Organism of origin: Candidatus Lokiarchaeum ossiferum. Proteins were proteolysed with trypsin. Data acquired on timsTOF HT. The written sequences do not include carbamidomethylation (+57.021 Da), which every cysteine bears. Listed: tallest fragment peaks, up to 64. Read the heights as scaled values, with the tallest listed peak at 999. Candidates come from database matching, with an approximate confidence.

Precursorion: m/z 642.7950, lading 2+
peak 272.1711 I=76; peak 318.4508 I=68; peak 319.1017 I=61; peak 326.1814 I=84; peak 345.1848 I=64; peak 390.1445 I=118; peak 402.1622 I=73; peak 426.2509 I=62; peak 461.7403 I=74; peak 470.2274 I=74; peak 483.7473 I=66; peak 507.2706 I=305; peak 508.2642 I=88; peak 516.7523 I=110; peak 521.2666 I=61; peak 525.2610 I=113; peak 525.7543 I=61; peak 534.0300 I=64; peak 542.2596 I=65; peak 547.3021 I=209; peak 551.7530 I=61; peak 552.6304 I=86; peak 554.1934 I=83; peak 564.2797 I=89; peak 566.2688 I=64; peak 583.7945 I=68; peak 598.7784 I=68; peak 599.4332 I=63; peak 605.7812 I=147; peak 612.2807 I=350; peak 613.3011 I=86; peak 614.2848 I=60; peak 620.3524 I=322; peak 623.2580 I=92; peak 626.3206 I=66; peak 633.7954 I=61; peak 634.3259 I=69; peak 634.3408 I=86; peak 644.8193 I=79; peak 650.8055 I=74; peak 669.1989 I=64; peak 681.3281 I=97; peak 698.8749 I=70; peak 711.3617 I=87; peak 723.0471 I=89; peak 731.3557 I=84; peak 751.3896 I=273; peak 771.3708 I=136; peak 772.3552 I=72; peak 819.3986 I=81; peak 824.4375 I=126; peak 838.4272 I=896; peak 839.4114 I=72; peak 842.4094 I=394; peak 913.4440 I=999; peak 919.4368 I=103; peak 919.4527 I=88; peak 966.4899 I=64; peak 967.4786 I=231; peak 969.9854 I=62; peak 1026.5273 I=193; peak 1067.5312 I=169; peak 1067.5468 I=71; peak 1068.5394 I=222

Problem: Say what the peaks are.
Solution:
507.27  y5
620.35  y6
751.39  y7
838.43  y8
966.49  y9
483.75  y9(2+)
1067.53  y10
614.28  y11(2+)
319.10  b3
525.26  y10-H2O(2+)
525.75  y10-NH3(2+)
605.78  y11-NH3(2+)
633.80  precursor-H2O(2+)
390.14  int(CTQ)
1068.54  y10 iso1

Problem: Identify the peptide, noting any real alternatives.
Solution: GCTQSMLGFGAR, probability 99%
Another precursor seems to contribute: TGTIAAEYFANK (2+), giving y6 771.37, y7 842.41, y8 913.44, y9 1026.53